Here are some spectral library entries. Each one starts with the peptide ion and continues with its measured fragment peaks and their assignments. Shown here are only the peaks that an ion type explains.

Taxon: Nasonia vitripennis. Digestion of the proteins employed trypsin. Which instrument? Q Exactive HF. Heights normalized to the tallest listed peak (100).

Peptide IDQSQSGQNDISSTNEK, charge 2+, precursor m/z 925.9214
244.0925  23 = int. DQ
357.1758  21 = b3
390.1950  13 = y3
444.2133  14 = b4
491.2495  18 = y4
578.2795  24 = y5
665.3088  100 = y6
778.3855  17 = y7
893.4199  18 = y8
1007.4724  45 = y9
1192.5427  58 = y11
1262.5309  13 = y12-17
1279.5828  88 = y12
1407.6201  21 = y13
1494.6592  53 = y14
ID confidence: 0.99

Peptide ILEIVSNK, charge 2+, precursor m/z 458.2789
72.0814  9 = imm(V)
84.0448  12 = imm(E-18)
84.0810  9 = imm(K-17)
86.0968  100 = imm(L/I)
102.0549  8 = imm(E)
129.1020  24 = y1-18
130.0862  8 = y1-17
147.1124  19 = y1
199.1801  30 = a2
227.1748  13 = b2
261.1549  4 = y2
348.1863  13 = y3
356.2175  4 = b3
447.2528  8 = y4
449.2722  3 = p-18^2
560.3406  8 = y5
671.3715  4 = y6-18
689.3805  14 = y6
802.4599  4 = y7
ID confidence: 0.99

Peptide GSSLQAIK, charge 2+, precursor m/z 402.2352
60.0450  8 = imm(S)
84.0448  15 = imm(Q-17)
84.0813  19 = imm(K-17)
86.0969  100 = imm(L/I)
101.0713  16 = imm(Q)
117.0658  13 = a2
129.1020  36 = y1-18
130.0863  21 = y1-17
145.0606  15 = b2
147.1127  43 = y1
214.0822  7 = b3-18
260.1959  12 = y2
321.2017  7 = y6-18^2
329.1815  6 = int. SLQ
331.2350  9 = y3
393.2277  42 = p-18^2
400.2187  6 = int. SLQA
442.2667  8 = y4-17
459.2892  12 = y4
526.2618  5 = b6-18
572.3741  8 = y5
659.4096  9 = y6
ID confidence: 0.99

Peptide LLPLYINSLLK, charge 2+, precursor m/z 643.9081
129.1022  28 = y1-18
130.0861  12 = y1-17
136.0756  27 = imm(Y)
147.1127  23 = y1
173.1283  8 = int. SL-28
183.1490  85 = int. LP-28
199.1803  60 = a2
200.1393  11 = int. IN-28
201.1232  9 = int. SL
211.1439  57 = int. LP
227.1750  21 = b2
228.1337  7 = int. IN
260.1960  10 = y2
324.2277  3 = b3
374.2063  16 = int. PLY
460.3105  5 = y4
487.2879  6 = int. LPLY
530.8234  69 = y9^2
574.3600  15 = y5
687.4419  22 = y6
850.5032  100 = y7
963.5882  37 = y8
1060.6404  46 = y9
ID confidence: 0.99

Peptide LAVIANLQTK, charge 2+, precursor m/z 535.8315
84.0448  15 = imm(Q-17)
84.0811  11 = imm(K-17)
86.0968  100 = imm(L/I)
101.0711  14 = imm(Q)
129.1021  25 = y1-18
130.0862  8 = y1-17
143.1172  6 = int. AV-28
147.1121  14 = y1
157.1331  29 = a2
171.1121  5 = int. AV
185.1279  61 = b2
185.1643  25 = int. VI-28
186.0867  3 = int. AN
213.1592  9 = int. VI
242.1484  5 = int. LQ
248.1595  5 = y2
284.1962  23 = b3
299.1718  6 = int. IAN
359.1920  4 = y3-17
376.2180  7 = y3
489.2989  4 = y4
603.3459  14 = y5
674.3810  46 = y6
787.4649  33 = y7
886.5352  16 = y8
ID confidence: 0.99